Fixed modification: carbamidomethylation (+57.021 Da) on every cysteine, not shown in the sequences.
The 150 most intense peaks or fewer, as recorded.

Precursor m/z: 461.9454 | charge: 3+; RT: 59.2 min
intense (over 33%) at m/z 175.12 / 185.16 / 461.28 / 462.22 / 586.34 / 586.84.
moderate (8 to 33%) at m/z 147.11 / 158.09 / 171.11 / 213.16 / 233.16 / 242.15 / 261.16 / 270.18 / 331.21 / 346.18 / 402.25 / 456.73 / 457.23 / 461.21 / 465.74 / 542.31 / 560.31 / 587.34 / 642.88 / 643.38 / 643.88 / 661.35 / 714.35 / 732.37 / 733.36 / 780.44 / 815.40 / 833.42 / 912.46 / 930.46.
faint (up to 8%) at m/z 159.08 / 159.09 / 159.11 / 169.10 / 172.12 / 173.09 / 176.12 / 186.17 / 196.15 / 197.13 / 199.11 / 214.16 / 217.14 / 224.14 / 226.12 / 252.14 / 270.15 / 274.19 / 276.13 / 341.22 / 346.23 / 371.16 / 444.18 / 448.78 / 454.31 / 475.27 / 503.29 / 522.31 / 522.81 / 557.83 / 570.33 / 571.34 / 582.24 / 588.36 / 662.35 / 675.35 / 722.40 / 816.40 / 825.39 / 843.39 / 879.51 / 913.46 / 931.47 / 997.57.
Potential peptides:
* VLGAFVARPAVQR, almost certain, 99%
Modifications: none | Formula: C63H106N20O15 | Theoretical neutral mass: 1382.8147 Da | Precursor error: -0.2 ppm | Bond coverage: 8 of 12 | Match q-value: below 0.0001 | Source protein: Glutathione S-transferase enzyme with thioredoxin-like domain protein (gst, Q1LDI5)
Assigned peaks:
158.09,y1-NH3
169.10,int. PA
171.11,int. LG
172.12,int. LG isotope
175.12,y1
176.12,y1 isotope
185.16,a2
186.17,a2 isotope
213.16,b2
214.16,b2 isotope
242.15,int. LGA
270.18,b3
276.13,int. GAF
341.22,b4
402.25,y3
448.78,y8++
522.31,y9++
522.81,y9++ isotope
557.83,y10++
570.33,y5
571.34,y5 isotope
586.34,y11++
586.84,y11++ isotope
587.34,y11++ 2nd isotope
642.88,y12++
643.38,y12++ isotope
643.88,y12++ 2nd isotope
879.51,y8-NH3

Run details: The sample comes from Cupriavidus metallidurans CH34. Protease used: trypsin. MS2 spectra: HCD, acquired on Orbitrap Exploris 480.